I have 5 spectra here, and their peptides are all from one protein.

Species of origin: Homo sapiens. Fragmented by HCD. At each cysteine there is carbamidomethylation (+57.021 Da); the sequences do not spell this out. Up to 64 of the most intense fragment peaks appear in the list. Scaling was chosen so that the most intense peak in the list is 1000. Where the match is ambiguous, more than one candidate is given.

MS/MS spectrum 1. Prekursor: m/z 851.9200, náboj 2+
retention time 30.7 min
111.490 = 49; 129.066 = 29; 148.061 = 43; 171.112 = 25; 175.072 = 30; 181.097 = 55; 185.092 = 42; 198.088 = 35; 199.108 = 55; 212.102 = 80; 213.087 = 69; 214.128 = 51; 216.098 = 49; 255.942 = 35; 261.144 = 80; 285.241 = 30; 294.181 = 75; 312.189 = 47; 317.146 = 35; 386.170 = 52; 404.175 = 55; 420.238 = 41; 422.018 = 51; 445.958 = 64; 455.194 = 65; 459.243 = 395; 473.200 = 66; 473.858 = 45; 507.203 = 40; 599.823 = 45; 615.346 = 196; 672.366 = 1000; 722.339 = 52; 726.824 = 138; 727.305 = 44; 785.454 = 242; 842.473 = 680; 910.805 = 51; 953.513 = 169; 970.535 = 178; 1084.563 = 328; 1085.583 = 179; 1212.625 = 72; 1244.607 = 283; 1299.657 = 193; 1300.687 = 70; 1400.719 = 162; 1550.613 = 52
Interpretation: SSQTSQNQGLGRPTLE
Conf.: 0.99
Annotated peaks:
111.490 = 49 ?; 129.066 = 29 ?; 148.061 = 43 y1; 171.112 = 25 internal GL; 175.072 = 30 b2; 181.097 = 55 internal PT-H2O; 185.092 = 42 ?; 198.088 = 35 internal SQ-H2O; 199.108 = 55 internal PT; 212.102 = 80 ?; 213.087 = 69 ?; 214.128 = 51 internal GR; 216.098 = 49 internal SQ; 255.942 = 35 ?; 261.144 = 80 y2; 285.241 = 30 ?; 294.181 = 75 ?; 312.189 = 47 ?; 317.146 = 35 internal SQT; 386.170 = 52 b4-H2O; 404.175 = 55 b4; 420.238 = 41 ?; 422.018 = 51 ?; 445.958 = 64 ?; 455.194 = 65 ?; 459.243 = 395 y4; 473.200 = 66 b5-H2O; 473.858 = 45 ?; 507.203 = 40 ?; 599.823 = 45 ?; 615.346 = 196 y5; 672.366 = 1000 y6; 722.339 = 52 ?; 726.824 = 138 ?; 727.305 = 44 ?; 785.454 = 242 y7; 842.473 = 680 y8; 910.805 = 51 ?; 953.513 = 169 y9-NH3; 970.535 = 178 y9; 1084.563 = 328 y10; 1085.583 = 179 ?; 1212.625 = 72 y11; 1244.607 = 283 b12; 1299.657 = 193 y12; 1300.687 = 70 ?; 1400.719 = 162 y13; 1550.613 = 52 ?

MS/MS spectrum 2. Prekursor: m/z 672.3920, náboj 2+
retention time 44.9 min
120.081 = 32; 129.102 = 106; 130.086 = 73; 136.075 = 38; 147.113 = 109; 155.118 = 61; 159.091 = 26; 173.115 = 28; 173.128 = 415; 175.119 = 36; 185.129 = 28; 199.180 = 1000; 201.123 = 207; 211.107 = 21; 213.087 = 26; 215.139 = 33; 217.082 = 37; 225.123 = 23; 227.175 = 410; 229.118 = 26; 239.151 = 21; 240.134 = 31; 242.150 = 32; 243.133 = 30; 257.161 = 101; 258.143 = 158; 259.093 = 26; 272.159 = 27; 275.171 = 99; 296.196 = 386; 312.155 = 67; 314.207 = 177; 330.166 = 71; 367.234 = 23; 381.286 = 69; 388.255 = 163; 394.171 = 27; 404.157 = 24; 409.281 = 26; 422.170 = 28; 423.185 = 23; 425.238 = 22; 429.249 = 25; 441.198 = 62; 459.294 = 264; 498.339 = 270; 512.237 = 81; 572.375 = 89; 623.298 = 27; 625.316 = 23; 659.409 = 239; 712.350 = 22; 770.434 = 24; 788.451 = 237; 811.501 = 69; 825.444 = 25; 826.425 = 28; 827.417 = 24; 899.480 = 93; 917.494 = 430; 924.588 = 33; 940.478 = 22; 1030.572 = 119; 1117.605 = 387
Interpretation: LLSIEESLALQK
Conf.: 0.99
Annotated peaks:
120.081 = 32 ?; 129.102 = 106 y1-H2O; 130.086 = 73 y1-NH3; 136.075 = 38 ?; 147.113 = 109 y1; 155.118 = 61 ?; 159.091 = 26 ?; 173.115 = 28 ?; 173.128 = 415 internal LS-CO; 175.119 = 36 ?; 185.129 = 28 internal LA; 199.180 = 1000 a2; 201.123 = 207 internal LS; 211.107 = 21 ?; 213.087 = 26 ?; 215.139 = 33 internal IE-CO; 217.082 = 37 internal ES; 225.123 = 23 internal IE-H2O; 227.175 = 410 b2; 229.118 = 26 ?; 239.151 = 21 ?; 240.134 = 31 ?; 242.150 = 32 internal LQ; 243.133 = 30 internal IE; 257.161 = 101 y2-H2O; 258.143 = 158 y2-NH3; 259.093 = 26 internal EE; 272.159 = 27 internal SLA; 275.171 = 99 y2; 296.196 = 386 b3-H2O; 312.155 = 67 internal SIE-H2O; 314.207 = 177 b3; 330.166 = 71 internal SIE; 367.234 = 23 ?; 381.286 = 69 ?; 388.255 = 163 y3; 394.171 = 27 ?; 404.157 = 24 ?; 409.281 = 26 b4-H2O; 422.170 = 28 ?; 423.185 = 23 ?; 425.238 = 22 ?; 429.249 = 25 ?; 441.198 = 62 ?; 459.294 = 264 y4; 498.339 = 270 ?; 512.237 = 81 ?; 572.375 = 89 y5; 623.298 = 27 ?; 625.316 = 23 ?; 659.409 = 239 y6; 712.350 = 22 ?; 770.434 = 24 y7-H2O; 788.451 = 237 y7; 811.501 = 69 ?; 825.444 = 25 ?; 826.425 = 28 ?; 827.417 = 24 ?; 899.480 = 93 y8-H2O; 917.494 = 430 y8; 924.588 = 33 ?; 940.478 = 22 ?; 1030.572 = 119 y9; 1117.605 = 387 y10

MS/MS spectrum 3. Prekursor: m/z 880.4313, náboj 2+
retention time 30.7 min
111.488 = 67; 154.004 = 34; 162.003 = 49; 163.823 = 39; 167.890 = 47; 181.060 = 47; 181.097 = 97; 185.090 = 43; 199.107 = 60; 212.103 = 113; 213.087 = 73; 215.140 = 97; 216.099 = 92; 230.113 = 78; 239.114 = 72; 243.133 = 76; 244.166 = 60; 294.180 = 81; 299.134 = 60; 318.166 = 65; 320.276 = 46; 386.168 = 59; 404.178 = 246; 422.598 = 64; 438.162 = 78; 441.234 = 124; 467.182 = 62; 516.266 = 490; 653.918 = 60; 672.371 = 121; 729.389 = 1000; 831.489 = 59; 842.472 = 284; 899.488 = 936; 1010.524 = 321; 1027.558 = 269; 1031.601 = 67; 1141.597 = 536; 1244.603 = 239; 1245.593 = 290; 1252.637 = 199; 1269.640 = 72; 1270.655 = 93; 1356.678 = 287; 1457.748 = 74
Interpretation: SSQTSQNQGLGRPTLEG
Conf.: 0.99
Annotated peaks:
111.488 = 67 ?; 154.004 = 34 ?; 162.003 = 49 ?; 163.823 = 39 ?; 167.890 = 47 ?; 181.060 = 47 ?; 181.097 = 97 internal PT-H2O; 185.090 = 43 ?; 199.107 = 60 internal PT; 212.103 = 113 internal QT-H2O; 213.087 = 73 ?; 215.140 = 97 internal TL; 216.099 = 92 internal SQ; 230.113 = 78 internal QT; 239.114 = 72 ?; 243.133 = 76 internal LE; 244.166 = 60 ?; 294.180 = 81 ?; 299.134 = 60 ?; 318.166 = 65 y3; 320.276 = 46 ?; 386.168 = 59 b4-H2O; 404.178 = 246 b4; 422.598 = 64 ?; 438.162 = 78 ?; 441.234 = 124 internal PTLE; 467.182 = 62 ?; 516.266 = 490 y5; 653.918 = 60 ?; 672.371 = 121 y6; 729.389 = 1000 y7; 831.489 = 59 ?; 842.472 = 284 y8; 899.488 = 936 y9; 1010.524 = 321 y10-NH3; 1027.558 = 269 y10; 1031.601 = 67 ?; 1141.597 = 536 y11; 1244.603 = 239 b12; 1245.593 = 290 ?; 1252.637 = 199 y12-NH3; 1269.640 = 72 y12; 1270.655 = 93 ?; 1356.678 = 287 y13; 1457.748 = 74 y14

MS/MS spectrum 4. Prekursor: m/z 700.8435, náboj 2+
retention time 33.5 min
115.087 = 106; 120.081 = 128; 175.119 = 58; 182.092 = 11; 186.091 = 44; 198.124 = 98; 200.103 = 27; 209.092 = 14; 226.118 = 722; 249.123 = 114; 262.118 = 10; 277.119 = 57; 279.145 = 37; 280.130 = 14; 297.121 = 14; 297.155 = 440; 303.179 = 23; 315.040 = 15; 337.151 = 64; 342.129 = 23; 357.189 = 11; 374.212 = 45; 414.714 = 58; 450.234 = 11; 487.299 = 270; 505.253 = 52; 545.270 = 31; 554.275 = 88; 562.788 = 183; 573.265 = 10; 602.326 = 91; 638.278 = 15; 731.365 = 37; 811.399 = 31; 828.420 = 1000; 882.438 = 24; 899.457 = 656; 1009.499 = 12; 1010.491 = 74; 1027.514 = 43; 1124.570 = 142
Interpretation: FEPQAPEDLAQR
Conf.: 0.99
Annotated peaks:
115.087 = 106 ?; 120.081 = 128 imm(F); 175.119 = 58 y1; 182.092 = 11 ?; 186.091 = 44 ?; 198.124 = 98 internal PQ-CO; 200.103 = 27 internal QA; 209.092 = 14 ?; 226.118 = 722 internal PQ; 249.123 = 114 a2; 262.118 = 10 ?; 277.119 = 57 b2; 279.145 = 37 ?; 280.130 = 14 ?; 297.121 = 14 ?; 297.155 = 440 internal PQA; 303.179 = 23 y2; 315.040 = 15 ?; 337.151 = 64 ?; 342.129 = 23 internal PED; 357.189 = 11 y3-NH3; 374.212 = 45 y3; 414.714 = 58 y7^2; 450.234 = 11 y8^2; 487.299 = 270 y4; 505.253 = 52 y9-H2O^2; 545.270 = 31 a5; 554.275 = 88 y10-NH3^2; 562.788 = 183 y10^2; 573.265 = 10 b5; 602.326 = 91 y5; 638.278 = 15 internal PQAPED; 731.365 = 37 y6; 811.399 = 31 y7-NH3; 828.420 = 1000 y7; 882.438 = 24 y8-NH3; 899.457 = 656 y8; 1009.499 = 12 y9-H2O; 1010.491 = 74 y9-NH3; 1027.514 = 43 y9; 1124.570 = 142 y10

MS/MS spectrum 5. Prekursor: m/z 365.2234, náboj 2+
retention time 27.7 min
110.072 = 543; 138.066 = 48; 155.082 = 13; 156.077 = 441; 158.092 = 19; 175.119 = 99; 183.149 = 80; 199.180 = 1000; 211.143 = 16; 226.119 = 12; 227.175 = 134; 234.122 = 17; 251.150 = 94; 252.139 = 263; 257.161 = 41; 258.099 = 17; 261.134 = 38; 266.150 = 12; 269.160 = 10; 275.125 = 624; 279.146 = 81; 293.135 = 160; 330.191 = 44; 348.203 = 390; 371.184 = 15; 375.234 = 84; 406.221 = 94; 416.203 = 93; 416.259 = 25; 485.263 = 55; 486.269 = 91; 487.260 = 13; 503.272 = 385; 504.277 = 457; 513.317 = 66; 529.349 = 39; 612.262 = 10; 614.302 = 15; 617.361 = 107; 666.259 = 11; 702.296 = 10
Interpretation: LLPLHH
Conf.: 0.90
Annotated peaks:
110.072 = 543 imm(H); 138.066 = 48 y1-H2O; 155.082 = 13 ?; 156.077 = 441 y1; 158.092 = 19 ?; 175.119 = 99 ?; 183.149 = 80 internal LP-CO; 199.180 = 1000 a2; 211.143 = 16 internal LP; 226.119 = 12 ?; 227.175 = 134 b2; 234.122 = 17 ?; 251.150 = 94 internal LH; 252.139 = 263 y4^2; 257.161 = 41 ?; 258.099 = 17 ?; 261.134 = 38 ?; 266.150 = 12 ?; 269.160 = 10 ?; 275.125 = 624 y2-H2O; 279.146 = 81 ?; 293.135 = 160 y2; 330.191 = 44 ?; 348.203 = 390 internal PLH; 371.184 = 15 ?; 375.234 = 84 ?; 406.221 = 94 y3; 416.203 = 93 ?; 416.259 = 25 ?; 485.263 = 55 y4-H2O; 486.269 = 91 ?; 487.260 = 13 ?; 503.272 = 385 y4; 504.277 = 457 ?; 513.317 = 66 ?; 529.349 = 39 ?; 612.262 = 10 ?; 614.302 = 15 ?; 617.361 = 107 ?; 666.259 = 11 ?; 702.296 = 10 ?

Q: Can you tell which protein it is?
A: DNA-directed RNA polymerase II subunit GRINL1A (POLR2M, P0CAP2).

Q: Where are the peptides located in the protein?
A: FEPQAPEDLAQR (8-19), SSQTSQNQGLGRPTLE (123-138), SSQTSQNQGLGRPTLEG (123-139), LLPLHH (293-298), LLSIEESLALQK (303-314).

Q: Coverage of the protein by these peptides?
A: 47 of 368 residues, which is 13%.